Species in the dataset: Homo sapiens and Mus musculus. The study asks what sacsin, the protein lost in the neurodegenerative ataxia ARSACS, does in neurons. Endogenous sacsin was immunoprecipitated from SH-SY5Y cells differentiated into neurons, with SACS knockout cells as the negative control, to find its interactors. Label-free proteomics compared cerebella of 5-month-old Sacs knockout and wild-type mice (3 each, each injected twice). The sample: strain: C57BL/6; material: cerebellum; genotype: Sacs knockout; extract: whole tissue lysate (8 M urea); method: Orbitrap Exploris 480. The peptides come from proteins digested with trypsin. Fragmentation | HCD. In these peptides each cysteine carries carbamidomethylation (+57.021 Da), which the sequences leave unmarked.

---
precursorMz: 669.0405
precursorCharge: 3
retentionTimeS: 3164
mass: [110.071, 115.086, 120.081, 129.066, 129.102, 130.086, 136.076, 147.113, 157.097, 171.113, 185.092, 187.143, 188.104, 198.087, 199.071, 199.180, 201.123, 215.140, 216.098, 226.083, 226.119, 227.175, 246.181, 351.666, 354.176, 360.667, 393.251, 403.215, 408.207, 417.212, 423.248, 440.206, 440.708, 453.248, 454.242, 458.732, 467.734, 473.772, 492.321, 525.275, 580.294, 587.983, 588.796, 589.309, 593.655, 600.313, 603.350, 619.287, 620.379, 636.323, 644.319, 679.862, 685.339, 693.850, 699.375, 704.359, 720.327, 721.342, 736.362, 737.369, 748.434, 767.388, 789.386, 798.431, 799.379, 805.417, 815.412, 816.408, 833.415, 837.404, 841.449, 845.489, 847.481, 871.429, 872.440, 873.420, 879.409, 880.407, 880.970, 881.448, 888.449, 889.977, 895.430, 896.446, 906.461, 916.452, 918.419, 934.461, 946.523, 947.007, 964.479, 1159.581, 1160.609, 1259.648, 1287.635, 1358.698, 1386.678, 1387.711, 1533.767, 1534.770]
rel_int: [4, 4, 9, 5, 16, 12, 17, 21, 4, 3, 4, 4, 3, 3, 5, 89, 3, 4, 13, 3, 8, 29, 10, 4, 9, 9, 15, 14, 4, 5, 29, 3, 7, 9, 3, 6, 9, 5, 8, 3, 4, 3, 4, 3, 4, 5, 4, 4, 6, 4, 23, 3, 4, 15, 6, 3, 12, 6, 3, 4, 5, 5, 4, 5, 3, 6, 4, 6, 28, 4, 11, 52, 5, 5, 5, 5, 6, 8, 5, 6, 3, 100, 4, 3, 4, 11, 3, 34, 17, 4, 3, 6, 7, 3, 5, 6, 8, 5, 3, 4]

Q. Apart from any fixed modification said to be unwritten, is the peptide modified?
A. No, none to report.

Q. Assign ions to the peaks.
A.
* 147.113 = y1 +K
* 246.181 = y2 +V
* 393.251 = y3 +F
* 492.321 = y4 +V
* 620.379 = y5 +Q
* 748.434 = y6 +Q
* 845.489 = y7 +P
* 423.248 = y7(2+)
* 473.772 = y8(2+) +T
* 841.449 = y14(2+)
* 889.977 = y15(2+) +P
* 593.655 = y15(3+)
* 227.175 = b2 +IL
* 129.102 = y1-18
* 130.086 = y1-17
* 603.350 = y5-17
* 880.970 = y15-18(2+)
* 798.431 = b14-17(2+)
* 199.180 = a2
* 157.097 = PS-28 internal
* 185.092 = PS internal
* 187.143 = TI-28 internal
* 215.140 = TI internal
* 226.119 = PQ internal
* 354.176 = PQQ internal
* 453.248 = PQQV internal
* 600.313 = PQQVF internal
* 619.287 = PSYRD internal
* 720.327 = PSYRDT internal
* 120.081 = F immonium
* 136.076 = Y immonium

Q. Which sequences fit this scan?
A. ILPSYRDTITPQQVFVK
ID confidence: 99%
Alternatives: none found